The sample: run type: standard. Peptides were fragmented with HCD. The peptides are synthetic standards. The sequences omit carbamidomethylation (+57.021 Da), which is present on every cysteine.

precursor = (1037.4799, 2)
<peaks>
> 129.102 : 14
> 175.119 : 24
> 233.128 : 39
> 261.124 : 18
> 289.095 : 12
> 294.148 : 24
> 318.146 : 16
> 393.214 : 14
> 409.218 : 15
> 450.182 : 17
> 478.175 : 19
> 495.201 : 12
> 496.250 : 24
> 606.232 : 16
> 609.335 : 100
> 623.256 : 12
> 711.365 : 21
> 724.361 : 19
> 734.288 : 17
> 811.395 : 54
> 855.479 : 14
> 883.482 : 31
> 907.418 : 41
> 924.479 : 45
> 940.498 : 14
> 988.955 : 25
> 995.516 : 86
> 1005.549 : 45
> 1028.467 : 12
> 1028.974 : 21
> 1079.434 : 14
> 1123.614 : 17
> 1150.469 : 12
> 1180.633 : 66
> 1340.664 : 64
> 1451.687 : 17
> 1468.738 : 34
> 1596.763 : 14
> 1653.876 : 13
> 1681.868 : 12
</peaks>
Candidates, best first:
  PYGCQQCGKALSDLSSFR [0.99]
PTMs: only the fixed ones | Formula: C87H136N26O29S2 | Error: +2.1 ppm | Backbone bonds with an ion: 16 of 17 | Order not fixed by the main ion series: S16-F17
Fragment ions:
<peaks>
> 129.102 : 14 [n/a]
> 175.119 : 24 [y1]
> 233.128 : 39 [a2]
> 261.124 : 18 [b2]
> 289.095 : 12 [int(CQ)]
> 294.148 : 24 [n/a]
> 318.146 : 16 [b3]
> 393.214 : 14 [n/a]
> 409.218 : 15 [y3]
> 450.182 : 17 [a4]
> 478.175 : 19 [b4]
> 495.201 : 12 [n/a]
> 496.250 : 24 [y4]
> 606.232 : 16 [b5]
> 609.335 : 100 [y5]
> 623.256 : 12 [n/a]
> 711.365 : 21 [n/a]
> 724.361 : 19 [y6]
> 734.288 : 17 [b6]
> 811.395 : 54 [y7]
> 855.479 : 14 [n/a]
> 883.482 : 31 [n/a]
> 907.418 : 41 [y16^2]
> 924.479 : 45 [y8]
> 940.498 : 14 [n/a]
> 988.955 : 25 [y17^2]
> 995.516 : 86 [y9]
> 1005.549 : 45 [n/a]
> 1028.467 : 12 [precursor-H2O^2]
> 1028.974 : 21 [precursor-NH3^2]
> 1079.434 : 14 [b9]
> 1123.614 : 17 [y10]
> 1150.469 : 12 [b10]
> 1180.633 : 66 [y11]
> 1340.664 : 64 [y12]
> 1451.687 : 17 [y13-NH3]
> 1468.738 : 34 [y13]
> 1596.763 : 14 [y14]
> 1653.876 : 13 [n/a]
> 1681.868 : 12 [n/a]
</peaks>